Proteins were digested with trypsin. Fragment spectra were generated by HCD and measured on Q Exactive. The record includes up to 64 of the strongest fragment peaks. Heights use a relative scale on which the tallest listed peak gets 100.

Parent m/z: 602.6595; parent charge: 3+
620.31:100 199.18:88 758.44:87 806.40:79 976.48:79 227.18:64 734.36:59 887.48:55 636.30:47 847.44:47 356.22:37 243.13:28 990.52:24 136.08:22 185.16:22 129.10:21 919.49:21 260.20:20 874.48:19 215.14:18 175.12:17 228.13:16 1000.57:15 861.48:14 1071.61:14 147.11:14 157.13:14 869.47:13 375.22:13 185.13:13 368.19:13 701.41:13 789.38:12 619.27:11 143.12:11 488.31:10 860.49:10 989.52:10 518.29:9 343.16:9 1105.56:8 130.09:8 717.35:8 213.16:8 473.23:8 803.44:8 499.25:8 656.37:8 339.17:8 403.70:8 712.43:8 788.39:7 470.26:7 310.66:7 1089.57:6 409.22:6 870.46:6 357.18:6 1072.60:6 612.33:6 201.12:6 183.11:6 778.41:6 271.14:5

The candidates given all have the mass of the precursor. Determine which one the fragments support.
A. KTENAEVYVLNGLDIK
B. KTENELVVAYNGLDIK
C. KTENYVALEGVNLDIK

C - KTENYVALEGVNLDIK.

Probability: 0.99
Interpreted peaks: 129.10 y1-H2O, 130.09 y1-NH3, 136.08 imm(Y), 147.11 y1, 260.20 y2, 271.14 internal-GVN, 343.16 internal-NLD, 368.19 b6²⁺, 375.22 y3, 403.70 b7²⁺, 473.23 b4, 488.31 y4, 619.27 b5-NH3, 636.30 b5, 701.41 y6, 758.44 y7, 778.41 a7, 788.39 b7-H2O, 789.38 b7-NH3, 806.40 b7, 869.47 y8-H2O, 870.46 y8-NH3, 887.48 y8, 919.49 b8, 1000.57 y9, 1071.61 y10, 1105.56 b10
Apparently also in the isolation window: LLELNPNSFR/2 at m/z 601.83, with 175.12 y1, 227.18 b2, 356.22 b3, 409.22 y3, 620.31 y5, 734.36 y6, 847.44 y7, 976.48 y8, 1089.57 y9